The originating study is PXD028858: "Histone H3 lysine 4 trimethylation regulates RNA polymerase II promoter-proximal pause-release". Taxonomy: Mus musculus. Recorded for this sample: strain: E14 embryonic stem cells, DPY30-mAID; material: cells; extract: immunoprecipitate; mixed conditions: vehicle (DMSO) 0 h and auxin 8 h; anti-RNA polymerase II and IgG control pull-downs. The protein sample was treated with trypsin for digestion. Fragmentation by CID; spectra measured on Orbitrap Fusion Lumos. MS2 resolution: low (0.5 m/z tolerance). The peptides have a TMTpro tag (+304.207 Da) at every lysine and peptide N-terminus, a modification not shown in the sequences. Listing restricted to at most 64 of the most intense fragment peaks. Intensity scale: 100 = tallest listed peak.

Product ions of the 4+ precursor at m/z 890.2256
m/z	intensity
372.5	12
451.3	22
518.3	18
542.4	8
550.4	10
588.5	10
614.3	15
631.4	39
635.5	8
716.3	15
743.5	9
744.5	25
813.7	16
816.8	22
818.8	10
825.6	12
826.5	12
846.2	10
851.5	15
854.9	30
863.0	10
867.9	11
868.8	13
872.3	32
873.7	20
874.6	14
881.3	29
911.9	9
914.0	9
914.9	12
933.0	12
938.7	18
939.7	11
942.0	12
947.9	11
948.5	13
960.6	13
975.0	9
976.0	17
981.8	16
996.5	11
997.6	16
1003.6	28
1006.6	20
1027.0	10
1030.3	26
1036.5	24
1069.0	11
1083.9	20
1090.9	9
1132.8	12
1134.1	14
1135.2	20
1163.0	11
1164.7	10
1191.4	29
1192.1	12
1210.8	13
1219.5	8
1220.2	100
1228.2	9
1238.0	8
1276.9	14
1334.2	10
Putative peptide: NVLIFDLGGGTFDVSILTIEDGIFEVK with a calcium ion in place of two protons (+37.947 Da); the site is not settled, probability 0.90
Measured neutral mass: 3556.873 Da
Interpreted peaks: 451.3 is y1, 518.3 is b2, 550.4 is y2, 631.4 is b3, 744.5 is b4, 826.5 is y4, 996.5 is y6, 1006.6 is b6, 1163.0 is y18²⁺, 1192.1 is y19²⁺, 1220.2 is y20²⁺, 1276.9 is y21²⁺, 1334.2 is y22²⁺